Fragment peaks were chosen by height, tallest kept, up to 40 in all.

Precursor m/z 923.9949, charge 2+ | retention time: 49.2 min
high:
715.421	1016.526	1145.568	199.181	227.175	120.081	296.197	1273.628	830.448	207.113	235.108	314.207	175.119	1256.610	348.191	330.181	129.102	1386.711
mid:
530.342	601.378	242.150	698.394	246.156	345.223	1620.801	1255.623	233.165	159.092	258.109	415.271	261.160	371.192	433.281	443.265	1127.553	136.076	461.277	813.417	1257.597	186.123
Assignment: LLSFLQEWDNAGKVAR
How sure: almost certain, 99%
Formula: C84H131N23O24
Error: +0.8 ppm
Explained intensity: 95%
Measured neutral mass: 1845.975 Da
Peak identities: 175.119 y1, 246.156 y2, 345.223 y3, 530.342 y5, 601.378 y6, 715.421 y7, 830.448 y8, 1016.526 y9, 1145.568 y10, 1273.628 y11, 1386.711 y12, 1620.801 y14, 227.175 b2, 314.207 b3, 461.277 b4, 698.394 y7-NH3, 813.417 y8-NH3, 1127.553 y10-H2O, 1255.623 y11-H2O, 1256.610 y11-NH3, 296.197 b3-H2O, 443.265 b4-H2O, 199.181 a2, 433.281 a4, 186.123 internal-GK, 207.113 internal-SF-CO, 233.165 internal-FL-CO, 235.108 internal-SF, 242.150 internal-LQ, 258.109 internal-QE, 261.160 internal-FL, 330.181 internal-LSF-H2O, 348.191 internal-LSF, 371.192 internal-LQE, 120.081 imm F, 159.092 imm W

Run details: Conditions of this sample: run type: standard. For these spectra the fragmentation method was HCD. Sample: chemically synthesised peptides.